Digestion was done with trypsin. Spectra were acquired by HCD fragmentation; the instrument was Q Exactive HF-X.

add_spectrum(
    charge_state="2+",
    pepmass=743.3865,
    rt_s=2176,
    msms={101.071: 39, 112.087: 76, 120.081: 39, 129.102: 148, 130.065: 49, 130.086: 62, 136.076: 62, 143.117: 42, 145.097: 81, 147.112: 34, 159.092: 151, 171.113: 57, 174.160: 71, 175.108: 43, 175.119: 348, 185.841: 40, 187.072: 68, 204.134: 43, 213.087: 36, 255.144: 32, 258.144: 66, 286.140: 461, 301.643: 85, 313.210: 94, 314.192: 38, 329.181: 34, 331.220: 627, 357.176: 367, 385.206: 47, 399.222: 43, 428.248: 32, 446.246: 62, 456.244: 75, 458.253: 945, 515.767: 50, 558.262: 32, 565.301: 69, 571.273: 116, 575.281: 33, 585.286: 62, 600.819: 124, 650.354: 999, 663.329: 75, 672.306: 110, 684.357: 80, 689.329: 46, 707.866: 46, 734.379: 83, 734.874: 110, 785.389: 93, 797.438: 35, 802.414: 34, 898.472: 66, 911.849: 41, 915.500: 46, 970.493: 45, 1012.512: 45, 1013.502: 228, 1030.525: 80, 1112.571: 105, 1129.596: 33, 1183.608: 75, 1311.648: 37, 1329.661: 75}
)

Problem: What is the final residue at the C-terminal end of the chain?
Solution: Arginine, symbol R.

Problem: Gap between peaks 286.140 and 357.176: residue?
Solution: The gap equals 71.036 and corresponds to alanine (A), which has a residue mass of 71.037.

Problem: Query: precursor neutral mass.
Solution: 1484.758 Da, obtained as 2 × (m/z − 1.00728).

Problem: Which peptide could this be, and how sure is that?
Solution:
- ADVAVDLINEDRR (confident)

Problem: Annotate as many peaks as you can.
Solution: y1 (175.119); y2 (331.220); y3 (446.246); y5 (689.329); y6 (802.414); y7 (915.500); y7^2 (458.253); y8 (1030.525); y8^2 (515.767); y9 (1129.596); y9^2 (565.301); y10^2 (600.819); y11^2 (650.354); y12^2 (707.866); b2 (187.072); b3 (286.140); b4 (357.176); b5 (456.244); b6 (571.273); b7 (684.357); b8 (797.438); b12 (1311.648); y2-H2O (313.210); y2-NH3 (314.192); y4-NH3 (558.262); y5-NH3 (672.306); y6-NH3 (785.389); y7-NH3 (898.472); y8-H2O (1012.512); y8-NH3 (1013.502); y9-NH3 (1112.571); y10-NH3 (1183.608); a3 (258.144); a4 (329.181); a5 (428.248); precursor-H2O^2 (734.379); precursor-NH3^2 (734.874); int VA-CO (143.117); int VA (171.113); int DVAV (385.206); int AVDL (399.222); immonium R-NH3 (112.087)

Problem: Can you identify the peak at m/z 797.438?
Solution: The identity of the m/z 797.438 peak is b8: the first 8 residues (ADVAVDLI), charge 1+.

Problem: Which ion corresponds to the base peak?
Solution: You are looking at y11^2 at m/z 650.354, which corresponds to the last 11 residues (VAVDLINEDRR), charge 2+.